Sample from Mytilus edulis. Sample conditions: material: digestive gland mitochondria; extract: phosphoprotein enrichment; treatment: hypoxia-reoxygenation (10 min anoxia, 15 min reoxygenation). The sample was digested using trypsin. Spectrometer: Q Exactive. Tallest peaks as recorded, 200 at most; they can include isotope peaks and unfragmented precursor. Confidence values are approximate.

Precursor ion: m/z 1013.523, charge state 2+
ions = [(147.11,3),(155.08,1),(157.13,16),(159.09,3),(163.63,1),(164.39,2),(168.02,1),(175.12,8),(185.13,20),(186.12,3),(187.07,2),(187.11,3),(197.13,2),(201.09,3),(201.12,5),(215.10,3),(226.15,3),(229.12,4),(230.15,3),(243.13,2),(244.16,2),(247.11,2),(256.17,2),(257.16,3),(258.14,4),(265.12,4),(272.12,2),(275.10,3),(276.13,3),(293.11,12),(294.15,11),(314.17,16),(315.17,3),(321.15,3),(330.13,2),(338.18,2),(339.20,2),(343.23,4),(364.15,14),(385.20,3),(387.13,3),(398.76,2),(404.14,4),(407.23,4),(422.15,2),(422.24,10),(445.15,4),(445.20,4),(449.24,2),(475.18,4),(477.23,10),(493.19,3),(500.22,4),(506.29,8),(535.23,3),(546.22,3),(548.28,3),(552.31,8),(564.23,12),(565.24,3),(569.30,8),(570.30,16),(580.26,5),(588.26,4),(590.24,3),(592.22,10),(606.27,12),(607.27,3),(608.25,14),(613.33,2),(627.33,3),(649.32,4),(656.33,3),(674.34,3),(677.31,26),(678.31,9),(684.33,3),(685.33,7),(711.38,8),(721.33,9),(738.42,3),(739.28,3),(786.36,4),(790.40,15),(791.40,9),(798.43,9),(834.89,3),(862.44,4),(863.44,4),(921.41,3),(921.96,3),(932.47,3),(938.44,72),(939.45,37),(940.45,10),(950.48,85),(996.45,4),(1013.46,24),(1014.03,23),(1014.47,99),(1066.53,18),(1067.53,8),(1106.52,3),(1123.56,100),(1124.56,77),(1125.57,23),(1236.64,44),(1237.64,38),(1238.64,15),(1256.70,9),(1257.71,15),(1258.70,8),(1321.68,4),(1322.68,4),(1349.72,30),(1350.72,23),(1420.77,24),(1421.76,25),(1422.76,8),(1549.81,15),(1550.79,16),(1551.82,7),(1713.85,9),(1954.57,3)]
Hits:
- ALEYEALIGKPC(cam)EITYR, near certain, 99%
Modified residues: carbamidomethylation on C12 | Elemental formula: C91H144N22O28S | Bond coverage: 12 of 16 | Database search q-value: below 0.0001 | Protein match: Haloacid dehalogenase-like hydrolase domain-containing 5 (MEDL_65606, A0A8S3VKH6) | Residues: 265-281 | Taxon: Mytilus edulis | Order taken from the database: A1-L2, P11-E13, I14-T15
Fragment annotation:
- a2, 157.13
- y1, 175.12
- b2, 185.13
- internal GK, 186.12
- internal EA, 201.09
- internal KP, 226.15
- internal LE, 243.13
- internal TY-H2O, 247.11
- internal TY, 265.12
- internal EY-H2O, 275.10
- internal EY, 293.11
- b3, 314.17
- b3 isotope, 315.17
- y2-NH3, 321.15
- y2, 338.18
- internal YEA, 364.15
- internal PC(cam)E, 387.13
- internal EYE-H2O, 404.14
- internal EYE, 422.15
- a4, 449.24
- b4, 477.23
- internal EYEA, 493.19
- internal PC(cam)EI, 500.22
- y4, 552.31
- b5-H2O, 588.26
- b5, 606.27
- b5 isotope, 607.27
- a6, 649.32
- b6, 677.31
- b6 isotope, 678.31
- b7, 790.40
- b7 isotope, 791.40
- y7-NH3, 921.41
- y7, 938.44
- y7 isotope, 939.45
- y7 2nd isotope, 940.45
- y8, 1066.53
- y8 isotope, 1067.53
- y9-NH3, 1106.52
- y9, 1123.56
- y9 isotope, 1124.56
- y9 2nd isotope, 1125.57
- y10, 1236.64
- y10 isotope, 1237.64
- y10 2nd isotope, 1238.64
- y11, 1349.72
- y11 isotope, 1350.72
- y12, 1420.77
- y12 isotope, 1421.76
- y12 2nd isotope, 1422.76
- y13, 1549.81